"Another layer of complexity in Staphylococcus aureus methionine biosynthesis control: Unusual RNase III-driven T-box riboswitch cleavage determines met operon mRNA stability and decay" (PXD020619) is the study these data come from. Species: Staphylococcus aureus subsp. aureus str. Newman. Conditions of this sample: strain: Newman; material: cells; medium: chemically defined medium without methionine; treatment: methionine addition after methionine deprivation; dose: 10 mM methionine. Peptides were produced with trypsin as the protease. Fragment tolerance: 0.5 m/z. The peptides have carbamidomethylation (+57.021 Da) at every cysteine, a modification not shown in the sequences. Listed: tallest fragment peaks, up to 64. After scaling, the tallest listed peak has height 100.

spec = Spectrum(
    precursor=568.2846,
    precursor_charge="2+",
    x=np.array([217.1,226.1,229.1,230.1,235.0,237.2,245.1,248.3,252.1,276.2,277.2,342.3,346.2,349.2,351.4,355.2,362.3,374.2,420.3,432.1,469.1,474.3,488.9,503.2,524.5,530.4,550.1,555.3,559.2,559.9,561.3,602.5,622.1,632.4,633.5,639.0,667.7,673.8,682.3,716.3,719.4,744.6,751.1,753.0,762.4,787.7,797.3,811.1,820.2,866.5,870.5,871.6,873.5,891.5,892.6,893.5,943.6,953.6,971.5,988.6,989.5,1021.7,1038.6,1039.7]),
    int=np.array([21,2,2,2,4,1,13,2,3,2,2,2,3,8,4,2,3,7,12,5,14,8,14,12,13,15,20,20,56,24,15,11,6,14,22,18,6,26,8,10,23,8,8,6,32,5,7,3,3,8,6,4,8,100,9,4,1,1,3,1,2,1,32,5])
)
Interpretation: PFEENVATTK
How sure: 0.99
PTMs: none
Molecular formula: C50H78N12O18
Precursor error: -0.9 ppm
Bond coverage: 8 of 9
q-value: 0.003
Source protein: Fructose-bisphosphate aldolase (fba, P67477)
Organism: Staphylococcus aureus
Measured neutral mass: 1134.555 Da
Specificity: one end was not made by the enzyme
Order taken from the database: N5-V6
Peak labels: 891.5 [y8], 559.2 [prec-H2O++], 762.4 [y7], 1038.6 [y9], 633.5 [y6], 217.1 [a2], 245.1 [b2], 503.2 [b4], 420.3 [y4], 716.3 [b6], 892.6 [y8 isotope], 349.2 [y3], 873.5 [y8-H2O], 744.6 [y7-H2O], 374.2 [b3], 870.5 [b8-H2O], 1039.7 [y9 isotope], 871.6 [b8-H2O isotope], 346.2 [a3], 971.5 [b9-H2O], 248.3 [y2], 989.5 [b9]